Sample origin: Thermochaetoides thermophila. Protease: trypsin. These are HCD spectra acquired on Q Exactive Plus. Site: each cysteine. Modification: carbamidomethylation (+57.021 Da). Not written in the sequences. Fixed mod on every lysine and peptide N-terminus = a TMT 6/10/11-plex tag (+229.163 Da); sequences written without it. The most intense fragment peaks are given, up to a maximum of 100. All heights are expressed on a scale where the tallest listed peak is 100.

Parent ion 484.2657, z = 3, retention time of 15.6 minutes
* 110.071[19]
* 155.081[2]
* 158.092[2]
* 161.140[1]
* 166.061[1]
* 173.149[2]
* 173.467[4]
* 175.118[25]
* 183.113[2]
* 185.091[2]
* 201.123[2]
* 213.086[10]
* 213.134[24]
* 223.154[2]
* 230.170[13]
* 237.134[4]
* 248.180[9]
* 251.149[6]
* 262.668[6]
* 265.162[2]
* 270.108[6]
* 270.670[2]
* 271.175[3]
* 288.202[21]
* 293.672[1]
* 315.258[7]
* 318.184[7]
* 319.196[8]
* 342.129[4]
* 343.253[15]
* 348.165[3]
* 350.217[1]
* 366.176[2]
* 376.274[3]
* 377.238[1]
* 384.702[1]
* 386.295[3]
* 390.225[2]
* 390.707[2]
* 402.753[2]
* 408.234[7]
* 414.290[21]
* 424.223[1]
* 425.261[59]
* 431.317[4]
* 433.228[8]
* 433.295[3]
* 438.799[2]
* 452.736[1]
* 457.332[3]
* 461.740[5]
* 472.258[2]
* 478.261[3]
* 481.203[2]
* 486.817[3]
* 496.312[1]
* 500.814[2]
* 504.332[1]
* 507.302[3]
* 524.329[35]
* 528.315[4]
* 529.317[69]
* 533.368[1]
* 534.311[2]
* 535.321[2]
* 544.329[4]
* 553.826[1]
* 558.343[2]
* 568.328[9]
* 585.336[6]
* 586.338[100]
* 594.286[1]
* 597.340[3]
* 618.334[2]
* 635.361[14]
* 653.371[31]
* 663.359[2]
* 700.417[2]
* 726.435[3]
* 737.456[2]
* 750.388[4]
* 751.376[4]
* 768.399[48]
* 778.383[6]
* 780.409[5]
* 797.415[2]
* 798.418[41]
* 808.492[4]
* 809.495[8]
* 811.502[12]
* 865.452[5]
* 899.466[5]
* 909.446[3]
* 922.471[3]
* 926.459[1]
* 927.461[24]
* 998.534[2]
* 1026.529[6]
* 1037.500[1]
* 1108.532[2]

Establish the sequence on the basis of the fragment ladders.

The precursor sits at m/z 484.2657 with charge 3+, so the neutral mass is 1449.775 Da.

Starting from water plus a proton (19.018), the y series reads from the C-terminus:
y1 175.118: +156.100 = R
y2 288.202: +113.084 = L/I
y3 425.261: +137.059 = H
y4 524.329: +99.068 = V
y5 653.371: +129.042 = E
y6 768.399: +115.028 = D
y7 865.452: +97.053 = P
y8 922.471: +57.019 = G
y9 1037.500: +115.029 = D
y10 1108.532: +71.032 = A
The gap from the last y ion to the whole peptide (MH+) is 342.25, which corresponds to L/I with the terminal +229.16

b fragments, read from the N-terminus, starting with one proton (1.007):
b1 343.253: +342.246 = L/I with the terminal +229.16
b2 414.290: +71.037 = A
b3 529.317: +115.027 = D
b4 586.338: +57.021 = G
b6 798.418: +212.080 = a gap (could be D + P, in either order)
b7 927.461: +129.043 = E
b8 1026.529: +99.068 = V
Subtracting water and the last b ion from MH+: 406.24 = a gap of unknown composition

LADGPDEVHLR matches; calculated mass 1449.778 Da. The masses do not tell L from I, so that choice is not read from the ladders.

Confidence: secure
Fragment assignments: 110.07 = H immonium, 155.08 = int(GP), 158.09 = y1-NH3, 175.12 = y1, 185.09 = int(PD-CO), 213.09 = int(PD), 213.13 = y3++, 223.15 = int(HL-CO), 230.17 = whole tag, 237.13 = int(VH), 251.15 = int(HL), 262.67 = y4++, 270.11 = int(DGP), 271.18 = y2-NH3, 288.20 = y2, 315.26 = a1, 318.18 = y5-H2O++, 342.13 = int(PDE), 343.25 = b1, 348.17 = int(EVH-H2O), 350.22 = int(VHL), 366.18 = int(EVH), 384.70 = y6++, 386.30 = a2, 408.23 = y3-NH3, 414.29 = b2, 424.22 = y7-H2O++, 425.26 = y3, 433.23 = y7++, 452.74 = y8-H2O++, 461.74 = y8++, 478.26 = precursor-H2O+++, 481.20 = int(DEVH), 507.30 = y4-NH3, 524.33 = y4, 529.32 = b3, 558.34 = a4, 568.33 = b4-H2O, 586.34 = b4, 635.36 = y5-H2O, 653.37 = y5, 750.39 = y6-H2O, 751.38 = y6-NH3, 768.40 = y6, 780.41 = b6-H2O, 798.42 = b6, 865.45 = y7, 899.47 = a7, 909.45 = b7-H2O, 922.47 = y8, 927.46 = b7, 998.53 = a8, 1026.53 = b8, 1037.50 = y9, 1108.53 = y10